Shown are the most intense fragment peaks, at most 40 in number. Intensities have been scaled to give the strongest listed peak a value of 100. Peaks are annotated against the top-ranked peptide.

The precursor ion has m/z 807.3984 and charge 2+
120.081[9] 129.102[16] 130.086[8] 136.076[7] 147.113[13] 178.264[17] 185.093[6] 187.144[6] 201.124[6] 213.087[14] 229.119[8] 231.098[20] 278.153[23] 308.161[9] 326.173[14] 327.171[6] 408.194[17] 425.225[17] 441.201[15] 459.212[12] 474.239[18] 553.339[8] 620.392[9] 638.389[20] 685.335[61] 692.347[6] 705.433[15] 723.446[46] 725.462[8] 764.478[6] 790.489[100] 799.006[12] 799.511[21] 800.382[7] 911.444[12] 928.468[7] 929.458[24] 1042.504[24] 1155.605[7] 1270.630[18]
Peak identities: 147.113 -> y1, 278.153 -> y2, 425.225 -> y3, 685.335 -> y5, 928.468 -> y7, 1042.504 -> y8, 1155.605 -> y9, 1270.630 -> y10, 692.347 -> y11++, 231.098 -> b2, 459.212 -> b4, 929.458 -> b8, 129.102 -> y1-H2O, 130.086 -> y1-NH3, 408.194 -> y3-NH3, 213.087 -> b2-H2O, 326.173 -> b3-H2O, 441.201 -> b4-H2O, 911.444 -> b8-H2O, 201.124 -> int ID-CO, 229.119 -> int ID, 120.081 -> immonium F, 136.076 -> immonium Y
Suggested sequence: ETIDINKDPYFMK
P(correct): 99%
Other possibilities: -
Theoretical neutral mass: 1612.7807 Da | Error: +1.0 ppm | Share of listed intensity explained: 53% | Bond coverage: 9 of 12 | Measured neutral mass: 1612.782 Da

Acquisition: The sample was sourced from Homo sapiens. Proteolytic digestion was not part of the sample preparation. The spectra were recorded with HCD fragmentation.